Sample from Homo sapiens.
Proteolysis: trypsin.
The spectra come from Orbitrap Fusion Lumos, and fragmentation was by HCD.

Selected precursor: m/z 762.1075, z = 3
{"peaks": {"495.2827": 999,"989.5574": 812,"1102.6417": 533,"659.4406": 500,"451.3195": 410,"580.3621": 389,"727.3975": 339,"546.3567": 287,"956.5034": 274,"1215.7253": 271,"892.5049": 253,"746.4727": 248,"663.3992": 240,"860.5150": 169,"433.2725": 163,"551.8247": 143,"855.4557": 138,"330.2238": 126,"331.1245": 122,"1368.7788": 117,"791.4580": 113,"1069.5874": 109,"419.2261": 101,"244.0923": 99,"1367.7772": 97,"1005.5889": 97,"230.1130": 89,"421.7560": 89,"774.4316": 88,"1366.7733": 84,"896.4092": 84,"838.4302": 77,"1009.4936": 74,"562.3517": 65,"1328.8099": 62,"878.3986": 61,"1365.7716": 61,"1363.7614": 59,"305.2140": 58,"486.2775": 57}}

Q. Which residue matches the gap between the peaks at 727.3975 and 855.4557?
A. Measured gap 128.0582 versus residue mass 128.0586: a match to glutamine (Q).

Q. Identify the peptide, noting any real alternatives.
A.
1. (tmtpro)-QLLSNELLLTQM(ox)EK(tmtpro) | high, 99%

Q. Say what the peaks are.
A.
TQ internal	230.1130
NE internal	244.0923
cleaved tag	305.2140
SNE internal	331.1245
y4-H2O++	419.2261
b1+	433.2725
y1+	451.3195
b2+	546.3567
y2-H2O+	562.3517
y2+	580.3621
b3+	659.4406
y3-CH4SO+	663.3992
y3+	727.3975
b4+	746.4727
y4-CH4SO+	791.4580
y4-NH3+	838.4302
y4+	855.4557
b5+	860.5150
y5-CH4SO+	892.5049
y5+	956.5034
b6+	989.5574
y6-CH4SO+	1005.5889
y6+	1069.5874
b7+	1102.6417
b8+	1215.7253
b9+	1328.8099

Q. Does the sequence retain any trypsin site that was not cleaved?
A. No, none.

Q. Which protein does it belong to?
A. Exportin-5 (XPO5, Q9HAV4), residues 632 to 645.

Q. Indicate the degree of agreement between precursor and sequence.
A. The mass error is +0.1 ppm, as the calculated m/z is 762.1074.